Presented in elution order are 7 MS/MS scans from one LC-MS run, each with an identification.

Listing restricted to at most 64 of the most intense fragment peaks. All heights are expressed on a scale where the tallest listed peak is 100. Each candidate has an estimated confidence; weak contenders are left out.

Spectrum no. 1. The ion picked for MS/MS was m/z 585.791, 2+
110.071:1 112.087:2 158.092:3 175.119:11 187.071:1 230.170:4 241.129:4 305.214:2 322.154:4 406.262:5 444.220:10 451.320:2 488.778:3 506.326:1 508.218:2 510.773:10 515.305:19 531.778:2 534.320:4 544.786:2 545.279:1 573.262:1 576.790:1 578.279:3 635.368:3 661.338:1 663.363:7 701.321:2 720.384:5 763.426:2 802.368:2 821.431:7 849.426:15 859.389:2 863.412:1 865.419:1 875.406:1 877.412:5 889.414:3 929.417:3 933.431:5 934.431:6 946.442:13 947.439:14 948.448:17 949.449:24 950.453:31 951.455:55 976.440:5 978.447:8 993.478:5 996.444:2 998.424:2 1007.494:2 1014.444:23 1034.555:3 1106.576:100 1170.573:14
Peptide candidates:
#1 (+304.21)-TQEGEM(+15.99)R: 0.90
Peak labels: 849.426 b5; 1170.573 precursor; 175.119 y1; 444.220 y4-CH4SO; 978.447 b6-H2O; 821.431 a5; 663.363 b3; 720.384 b4; 406.262 b1; 534.320 b2; 322.154 y2; 158.092 y1-NH3; 635.368 a3; 305.214 whole tag; 701.321 y6-CH4SO; 508.218 y4; 112.087 R-NH3 immonium; 573.262 y5-CH4SO; 576.790 precursor-H2O^2; 506.326 a2

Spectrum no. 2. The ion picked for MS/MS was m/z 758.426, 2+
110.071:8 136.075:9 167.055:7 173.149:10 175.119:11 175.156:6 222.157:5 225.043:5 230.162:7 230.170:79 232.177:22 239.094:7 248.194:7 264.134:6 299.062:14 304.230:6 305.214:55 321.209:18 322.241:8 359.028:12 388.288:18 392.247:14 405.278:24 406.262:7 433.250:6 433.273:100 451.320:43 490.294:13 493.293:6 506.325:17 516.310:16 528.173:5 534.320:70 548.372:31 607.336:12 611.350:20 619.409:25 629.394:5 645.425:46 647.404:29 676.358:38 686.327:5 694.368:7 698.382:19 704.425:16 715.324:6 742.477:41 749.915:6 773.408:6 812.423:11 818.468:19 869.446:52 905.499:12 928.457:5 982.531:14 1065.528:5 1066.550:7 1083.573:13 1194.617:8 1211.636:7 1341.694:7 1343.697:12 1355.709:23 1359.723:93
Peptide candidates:
#1 (+304.21)-QTIGNSC(+57.02)K(+304.21): 0.99
Peak labels: 433.273 b1; 534.320 b2; 305.214 whole tag; 869.446 y5; 451.320 y1; 647.404 b3; 619.409 a3; 405.278 a1; 611.350 y2; 818.468 b5; 698.382 y3; 506.325 a2; 704.425 b4; 516.310 b2-H2O; 982.531 y6; 1083.573 y7; 905.499 b6; 812.423 y4; 1066.550 y7-NH3; 749.915 precursor-NH3^2; 629.394 b3-H2O; 1065.528 b7

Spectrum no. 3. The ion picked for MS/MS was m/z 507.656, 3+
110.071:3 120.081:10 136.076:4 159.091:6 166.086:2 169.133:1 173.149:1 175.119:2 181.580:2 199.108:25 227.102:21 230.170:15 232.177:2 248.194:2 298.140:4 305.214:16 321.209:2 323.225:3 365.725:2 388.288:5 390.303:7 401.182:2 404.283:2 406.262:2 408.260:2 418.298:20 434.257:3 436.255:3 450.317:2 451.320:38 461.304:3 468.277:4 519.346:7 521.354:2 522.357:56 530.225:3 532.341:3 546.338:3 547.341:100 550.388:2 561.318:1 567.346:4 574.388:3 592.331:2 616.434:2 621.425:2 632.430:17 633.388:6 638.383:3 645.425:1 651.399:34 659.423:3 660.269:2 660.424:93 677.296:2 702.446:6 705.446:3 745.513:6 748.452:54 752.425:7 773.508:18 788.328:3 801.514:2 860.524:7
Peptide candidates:
#1 (+304.21)-LELIPEAK(+304.21): 0.99
Peak labels: 547.341 b2; 660.424 b3; 522.357 y2; 748.452 y4; 451.320 y1; 651.399 y3; 199.108 internal PE-CO; 227.102 internal PE; 418.298 b1; 773.508 b4; 632.430 a3; 305.214 whole tag; 519.346 a2; 390.303 a1; 633.388 y3-H2O; 745.513 a4; 298.140 internal PEA; 365.725 y4-H2O^2

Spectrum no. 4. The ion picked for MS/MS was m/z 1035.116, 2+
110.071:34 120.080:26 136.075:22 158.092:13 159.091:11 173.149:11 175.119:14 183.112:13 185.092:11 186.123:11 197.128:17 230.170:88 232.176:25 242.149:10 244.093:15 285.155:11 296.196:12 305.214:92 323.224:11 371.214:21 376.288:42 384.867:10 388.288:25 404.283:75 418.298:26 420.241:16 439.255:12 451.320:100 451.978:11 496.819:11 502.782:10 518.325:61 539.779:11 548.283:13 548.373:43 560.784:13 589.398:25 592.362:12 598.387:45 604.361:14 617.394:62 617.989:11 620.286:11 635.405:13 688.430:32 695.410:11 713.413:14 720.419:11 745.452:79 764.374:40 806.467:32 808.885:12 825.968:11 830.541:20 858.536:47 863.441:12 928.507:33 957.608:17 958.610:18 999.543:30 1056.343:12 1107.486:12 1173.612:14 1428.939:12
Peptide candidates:
#1 (+304.21)-VNVAGLVLAGSADFK(+304.21): 0.99
Peak labels: 451.320 y1; 305.214 whole tag; 745.452 b5; 404.283 b1; 617.394 b3; 518.325 b2; 858.536 b6; 598.387 y2; 376.288 a1; 928.507 y6; 688.430 b4; 999.543 y7; 120.080 F immonium; 589.398 a3; 830.541 a6; 958.610 b7 13C; 957.608 b7; 713.413 y3; 285.155 internal NVA; 695.410 y3-H2O; 242.149 internal AGL

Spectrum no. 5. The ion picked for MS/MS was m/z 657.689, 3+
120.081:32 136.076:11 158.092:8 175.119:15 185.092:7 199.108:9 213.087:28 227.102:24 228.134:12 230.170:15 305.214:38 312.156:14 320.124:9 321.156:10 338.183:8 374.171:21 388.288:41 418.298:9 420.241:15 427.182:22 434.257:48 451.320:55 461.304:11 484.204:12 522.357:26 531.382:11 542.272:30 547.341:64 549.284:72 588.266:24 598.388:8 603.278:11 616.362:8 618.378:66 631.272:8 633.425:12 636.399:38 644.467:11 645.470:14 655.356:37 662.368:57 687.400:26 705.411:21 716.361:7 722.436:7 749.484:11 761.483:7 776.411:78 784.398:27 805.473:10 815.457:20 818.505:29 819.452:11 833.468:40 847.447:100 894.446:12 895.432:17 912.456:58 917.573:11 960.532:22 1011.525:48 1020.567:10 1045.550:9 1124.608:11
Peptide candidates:
#1 (+304.21)-DEINALVQELGFYR: 0.99
Peak labels: 847.447 b5; 776.411 b4; 549.284 b2; 912.456 y7; 662.368 b3; 1011.525 y8; 305.214 whole tag; 655.356 y5; 120.081 F immonium; 542.272 y4; 784.398 y6; 960.532 b6; 895.432 y7-NH3; 175.119 y1; 420.241 b1; 894.446 y7-H2O; 228.134 internal IN; 1124.608 y9; 819.452 a5; 136.076 Y immonium; 321.156 y2-NH3; 158.092 y1-NH3; 338.183 y2

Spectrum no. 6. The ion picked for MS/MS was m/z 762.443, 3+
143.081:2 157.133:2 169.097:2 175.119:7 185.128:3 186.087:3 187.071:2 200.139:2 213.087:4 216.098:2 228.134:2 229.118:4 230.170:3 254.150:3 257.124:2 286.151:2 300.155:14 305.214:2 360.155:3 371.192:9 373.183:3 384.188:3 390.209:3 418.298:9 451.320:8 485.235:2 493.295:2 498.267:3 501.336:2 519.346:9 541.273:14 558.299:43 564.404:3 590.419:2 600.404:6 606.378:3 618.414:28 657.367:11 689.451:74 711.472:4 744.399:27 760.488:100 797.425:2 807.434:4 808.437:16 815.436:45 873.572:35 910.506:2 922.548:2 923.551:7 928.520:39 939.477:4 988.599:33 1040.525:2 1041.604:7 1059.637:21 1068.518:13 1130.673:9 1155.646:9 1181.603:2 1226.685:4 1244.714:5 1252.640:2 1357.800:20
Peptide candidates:
#1 (+304.21)-ITVAALDAANLLASVPASQR: 0.99
Peak labels: 760.488 b5; 689.451 b4; 815.436 y8; 558.299 y5; 928.520 y9; 873.572 b6; 988.599 b7; 618.414 b3; 744.399 y7; 1059.637 b8; 1357.800 b11; 541.273 y5-NH3; 300.155 internal ALD; 657.367 y6; 1155.646 y11; 1130.673 b9; 371.192 internal AALD; 519.346 b2; 418.298 b1; 1041.604 y10; 175.119 y1; 600.404 b3-H2O; 1244.714 b10; 229.118 internal LD; 1226.685 y12; 373.183 y3-NH3; 185.128 internal AL; 384.188 internal PASQ; 390.209 y3; 186.087 internal AN; 216.098 internal SQ; 200.139 internal NL-CO; 187.071 internal DA; 797.425 y8-H2O; 228.134 internal NL; 501.336 b2-H2O; 305.214 whole tag; 257.124 internal AAN; 910.506 y9-H2O; 157.133 internal AL-CO; 286.151 y2-NH3; 590.419 a3; 169.097 internal PA; 143.081 internal AA
Likely also present: (+304.21)-TSISDMELALPDFLK(+304.21), charge 3, m/z 763.43; its peaks: 451.320 y1; 493.295 b2; 564.404 y2; 606.378 b3; 711.472 y3; 808.437 b5; 923.551 y5; 939.477 b6; 1068.518 b7; 1181.603 b8; 1252.640 b9

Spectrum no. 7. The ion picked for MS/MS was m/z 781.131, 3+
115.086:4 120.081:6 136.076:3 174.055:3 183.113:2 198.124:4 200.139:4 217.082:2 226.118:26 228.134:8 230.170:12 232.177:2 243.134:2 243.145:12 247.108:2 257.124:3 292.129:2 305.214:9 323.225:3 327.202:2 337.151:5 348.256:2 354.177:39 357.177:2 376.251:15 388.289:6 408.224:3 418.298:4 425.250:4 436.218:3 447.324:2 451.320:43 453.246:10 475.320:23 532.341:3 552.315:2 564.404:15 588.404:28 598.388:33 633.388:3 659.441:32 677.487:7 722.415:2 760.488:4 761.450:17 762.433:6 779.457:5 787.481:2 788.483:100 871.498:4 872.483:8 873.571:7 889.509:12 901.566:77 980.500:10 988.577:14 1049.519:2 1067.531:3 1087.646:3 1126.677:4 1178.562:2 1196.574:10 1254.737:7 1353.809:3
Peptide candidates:
#1 (+304.21)-AVLAELPQQVVQYFK(+304.21): 0.99
Peak labels: 788.483 b5; 901.566 b6; 451.320 y1; 354.177 internal PQQ; 598.388 y2; 659.441 b4; 588.404 b3; 226.118 internal PQ; 475.320 b2; 761.450 y3; 376.251 b1; 988.577 y5; 889.509 y4; 453.246 internal PQQV; 305.214 whole tag; 228.134 internal QV; 872.483 y4-NH3; 1254.737 b9; 873.571 a6; 120.081 F immonium; 871.498 y4-H2O; 760.488 a5; 198.124 internal PQ-CO; 200.139 internal QV-CO; 1126.677 b8; 257.124 internal QQ; 136.076 Y immonium; 1087.646 y6; 1353.809 b10; 447.324 a2; 348.256 a1; 327.202 internal QVV; 292.129 internal QY; 243.134 internal EL; 552.315 internal PQQVV

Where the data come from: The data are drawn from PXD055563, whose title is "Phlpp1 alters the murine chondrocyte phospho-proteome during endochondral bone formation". Sample origin: Mus musculus. Experimental condition: material: chondrocytes; extract: total protein (unenriched); fraction: 08. enzyme=trypsin. Data were collected on Orbitrap Fusion Lumos.